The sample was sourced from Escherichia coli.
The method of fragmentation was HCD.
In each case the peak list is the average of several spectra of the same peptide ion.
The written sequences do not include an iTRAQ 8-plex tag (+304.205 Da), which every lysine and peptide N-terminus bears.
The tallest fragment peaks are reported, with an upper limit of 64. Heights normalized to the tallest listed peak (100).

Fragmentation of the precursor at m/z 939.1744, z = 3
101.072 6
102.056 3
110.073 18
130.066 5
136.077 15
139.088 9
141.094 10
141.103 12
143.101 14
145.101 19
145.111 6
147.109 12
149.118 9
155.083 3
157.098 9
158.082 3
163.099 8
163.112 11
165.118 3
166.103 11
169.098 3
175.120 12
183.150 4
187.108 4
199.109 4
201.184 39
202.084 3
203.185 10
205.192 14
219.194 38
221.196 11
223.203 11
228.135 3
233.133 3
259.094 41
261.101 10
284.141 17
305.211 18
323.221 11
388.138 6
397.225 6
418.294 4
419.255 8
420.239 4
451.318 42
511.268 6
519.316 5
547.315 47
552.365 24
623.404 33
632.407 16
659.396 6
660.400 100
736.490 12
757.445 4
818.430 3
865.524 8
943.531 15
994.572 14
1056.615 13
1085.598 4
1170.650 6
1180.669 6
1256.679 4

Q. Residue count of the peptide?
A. 19 residues.

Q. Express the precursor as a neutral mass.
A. Computed: 2814.501 Da. Method: (m/z − 1.00728) × 3.

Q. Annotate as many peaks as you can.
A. 451.32 is y1 +K | 552.37 is y2 +T | 623.40 is y3 +A | 736.49 is y4 +I | 865.52 is y5 +E | 994.57 is y6 +E | 1180.67 is y8 +SV | 419.26 is b1 +N | 547.32 is b2 +Q | 660.40 is b3 +I | 757.45 is b4 +P | 943.53 is b5 +W | 1056.62 is b6 +I | 1170.65 is b7 +N | 519.32 is a2 | 632.41 is a3 | 169.10 is int SV-18 | 187.11 is int SV | 202.08 is int NS | 228.14 is int IN | 259.09 is int EE | 284.14 is int PW | 397.23 is int IPW | 511.27 is int PWIN | 101.07 is immonium Q | 102.06 is immonium E | 136.08 is immonium Y | 305.21 is cleaved tag

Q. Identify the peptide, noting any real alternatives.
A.
* NQIPWINSTNYSVEEIATK 99%

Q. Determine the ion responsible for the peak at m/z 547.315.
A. Ion b2 is the peak at m/z 547.315: the first 2 residues (NQ), charge 1+.